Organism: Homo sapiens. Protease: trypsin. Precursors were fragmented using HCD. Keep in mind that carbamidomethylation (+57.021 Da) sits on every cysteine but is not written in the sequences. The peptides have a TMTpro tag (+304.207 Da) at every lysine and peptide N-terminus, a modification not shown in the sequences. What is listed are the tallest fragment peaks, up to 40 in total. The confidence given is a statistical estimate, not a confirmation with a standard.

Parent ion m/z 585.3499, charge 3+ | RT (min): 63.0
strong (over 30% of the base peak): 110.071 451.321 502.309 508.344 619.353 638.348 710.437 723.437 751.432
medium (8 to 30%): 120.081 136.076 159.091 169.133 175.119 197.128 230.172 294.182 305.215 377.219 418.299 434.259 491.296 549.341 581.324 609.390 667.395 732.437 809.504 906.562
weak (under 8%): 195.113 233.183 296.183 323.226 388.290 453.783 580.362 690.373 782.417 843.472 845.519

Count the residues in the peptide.
It has 11 residues.

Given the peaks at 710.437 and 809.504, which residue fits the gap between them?
Observed 99.067, residue mass 99.068, matched to valine (V).

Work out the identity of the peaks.
638.348 (b3); 751.432 (b4); 723.437 (a4); 710.437 (y4); 451.321 (y1); 502.309 (y7²⁺); 508.344 (y2); 609.390 (y3); 120.081 (F immonium); 305.215 (whole tag); 434.259 (b1); 169.133 (int(PV-CO)); 294.182 (int(PPV)); 581.324 (b2); 197.128 (int(PV)); 906.562 (y6); 809.504 (y5); 195.113 (int(PP)); 453.783 (y6²⁺)

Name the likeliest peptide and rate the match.
#1 EFGIPPVTTGK | near certain

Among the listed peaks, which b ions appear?
b1, b2, b3 and b4.

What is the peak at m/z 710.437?
Assignment for m/z 710.437: y4, i.e. the last 4 residues (TTGK), charge 1+.

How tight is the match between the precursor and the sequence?
+0.4 ppm, based on a calculated m/z of 585.3496.